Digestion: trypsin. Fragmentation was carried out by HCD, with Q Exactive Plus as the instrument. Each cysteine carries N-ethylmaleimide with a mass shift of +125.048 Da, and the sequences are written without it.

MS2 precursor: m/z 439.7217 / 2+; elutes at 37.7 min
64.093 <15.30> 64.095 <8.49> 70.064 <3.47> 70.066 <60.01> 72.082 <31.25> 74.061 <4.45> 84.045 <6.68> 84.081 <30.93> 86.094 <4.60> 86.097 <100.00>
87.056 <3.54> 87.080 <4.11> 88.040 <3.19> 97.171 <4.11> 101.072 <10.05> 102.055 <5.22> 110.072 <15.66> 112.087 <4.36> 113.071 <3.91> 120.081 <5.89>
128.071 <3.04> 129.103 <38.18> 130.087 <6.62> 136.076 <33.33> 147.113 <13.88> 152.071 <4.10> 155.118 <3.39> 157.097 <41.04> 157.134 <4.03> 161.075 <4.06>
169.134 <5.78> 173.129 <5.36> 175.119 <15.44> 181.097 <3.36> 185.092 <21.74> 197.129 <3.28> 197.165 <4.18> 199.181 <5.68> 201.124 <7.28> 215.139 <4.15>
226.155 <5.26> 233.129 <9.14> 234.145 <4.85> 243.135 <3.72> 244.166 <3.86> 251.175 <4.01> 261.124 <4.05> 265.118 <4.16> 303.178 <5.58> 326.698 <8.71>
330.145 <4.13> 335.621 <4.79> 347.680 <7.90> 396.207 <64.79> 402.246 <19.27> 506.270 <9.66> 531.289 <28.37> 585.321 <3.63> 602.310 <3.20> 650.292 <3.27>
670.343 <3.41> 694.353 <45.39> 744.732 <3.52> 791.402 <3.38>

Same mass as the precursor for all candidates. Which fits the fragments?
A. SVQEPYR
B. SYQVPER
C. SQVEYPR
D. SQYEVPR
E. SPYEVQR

SPYEVQR, candidate E.

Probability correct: 0.99
Ions assigned: 175.119 -> y1, 303.178 -> y2, 402.246 -> y3, 531.289 -> y4, 694.353 -> y5, 347.680 -> y5 2+, 791.402 -> y6, 396.207 -> y6 2+, 185.092 -> b2, 330.145 -> b3-H2O, 157.097 -> a2, 233.129 -> internal PY-CO, 261.124 -> internal PY, 70.066 -> immonium P, 72.082 -> immonium V, 84.045 -> immonium E-H2O, 101.072 -> immonium Q, 102.055 -> immonium E, 112.087 -> immonium R-NH3, 136.076 -> immonium Y